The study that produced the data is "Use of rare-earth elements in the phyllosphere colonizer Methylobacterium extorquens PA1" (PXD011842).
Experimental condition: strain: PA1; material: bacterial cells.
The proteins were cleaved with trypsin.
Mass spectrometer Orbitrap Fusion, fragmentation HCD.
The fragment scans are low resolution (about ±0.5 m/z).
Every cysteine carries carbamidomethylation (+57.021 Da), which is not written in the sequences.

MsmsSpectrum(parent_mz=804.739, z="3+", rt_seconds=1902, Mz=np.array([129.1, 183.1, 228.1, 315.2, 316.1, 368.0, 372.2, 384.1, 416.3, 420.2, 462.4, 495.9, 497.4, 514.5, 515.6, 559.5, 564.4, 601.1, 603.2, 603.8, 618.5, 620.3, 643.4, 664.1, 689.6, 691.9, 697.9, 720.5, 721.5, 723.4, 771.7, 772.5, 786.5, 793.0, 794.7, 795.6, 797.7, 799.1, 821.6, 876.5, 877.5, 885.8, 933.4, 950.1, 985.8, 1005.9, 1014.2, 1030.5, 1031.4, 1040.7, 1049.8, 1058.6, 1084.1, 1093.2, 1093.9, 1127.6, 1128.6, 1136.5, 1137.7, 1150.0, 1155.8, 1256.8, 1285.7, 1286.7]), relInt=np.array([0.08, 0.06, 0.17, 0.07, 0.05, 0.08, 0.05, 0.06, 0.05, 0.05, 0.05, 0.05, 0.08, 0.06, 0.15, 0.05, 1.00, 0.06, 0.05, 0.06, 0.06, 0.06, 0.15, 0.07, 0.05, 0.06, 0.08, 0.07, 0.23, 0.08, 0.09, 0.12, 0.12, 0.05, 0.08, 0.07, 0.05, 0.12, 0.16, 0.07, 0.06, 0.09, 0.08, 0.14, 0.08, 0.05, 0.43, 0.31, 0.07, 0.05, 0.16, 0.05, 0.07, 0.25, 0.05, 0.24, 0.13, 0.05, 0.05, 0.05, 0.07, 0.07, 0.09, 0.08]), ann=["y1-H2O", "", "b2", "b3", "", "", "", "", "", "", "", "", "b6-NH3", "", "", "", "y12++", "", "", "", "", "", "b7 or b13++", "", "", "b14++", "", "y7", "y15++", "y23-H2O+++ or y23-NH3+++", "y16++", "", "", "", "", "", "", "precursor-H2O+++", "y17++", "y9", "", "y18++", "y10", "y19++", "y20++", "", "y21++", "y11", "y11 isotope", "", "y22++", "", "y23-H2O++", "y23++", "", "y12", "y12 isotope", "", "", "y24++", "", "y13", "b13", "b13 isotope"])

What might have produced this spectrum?
LNSAGAEQVTGKEPPGGVTSSNSPK
Probability: 0.99

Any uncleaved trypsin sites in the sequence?
Yes, 1: after K12.